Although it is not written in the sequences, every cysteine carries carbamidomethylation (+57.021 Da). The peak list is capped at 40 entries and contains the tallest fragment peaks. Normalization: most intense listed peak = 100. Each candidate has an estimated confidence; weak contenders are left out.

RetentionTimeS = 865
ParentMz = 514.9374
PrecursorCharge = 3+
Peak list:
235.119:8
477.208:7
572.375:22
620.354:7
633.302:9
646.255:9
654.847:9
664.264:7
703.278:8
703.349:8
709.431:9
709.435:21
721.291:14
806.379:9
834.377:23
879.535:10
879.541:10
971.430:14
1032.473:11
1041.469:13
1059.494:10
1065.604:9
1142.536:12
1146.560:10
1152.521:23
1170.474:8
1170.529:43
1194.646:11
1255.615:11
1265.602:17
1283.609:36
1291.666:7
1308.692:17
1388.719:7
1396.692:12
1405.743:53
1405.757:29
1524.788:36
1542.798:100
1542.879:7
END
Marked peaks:
1542.80: p
1405.74: y13
1170.53: b11
1283.61: b12
834.38: b8
1152.52: b11-H2O
572.38: y5
709.44: y6
1265.60: b12-H2O
1308.69: y12
971.43: b9
721.29: b7
1396.69: b13
1142.54: a11
1194.65: y11
1255.62: a12
879.54: y8
633.30: b12-H2O²⁺
806.38: a8
1065.60: y10
646.26: b6-H2O
654.85: y12²⁺
703.28: b7-H2O
235.12: b2
1291.67: y12-NH3
477.21: b9-H2O²⁺
664.26: b6
1388.72: y13-NH3
Shortlist:
* HPNEADGLHAQLLK	near certain, 99%
Mods: none
Calculated monoisotopic mass: 1541.7950 Da
Explained intensity: 77%
Bond coverage: 11 of 13
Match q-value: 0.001
Residues whose order the peaks leave open: A5-D6, A10-Q11

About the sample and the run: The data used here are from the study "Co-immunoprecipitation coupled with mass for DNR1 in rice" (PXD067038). Sample from Oryza sativa. Sample details: strain: Zhonghua 11; genotype: pAct::DNR1-Flag transgenic; treatment: anti-Flag co-immunoprecipitation of DNR1-Flag; extract: anti-Flag immunoprecipitate, gel band. Proteolysis was carried out with trypsin. Run on autoflex, fragmented with CID.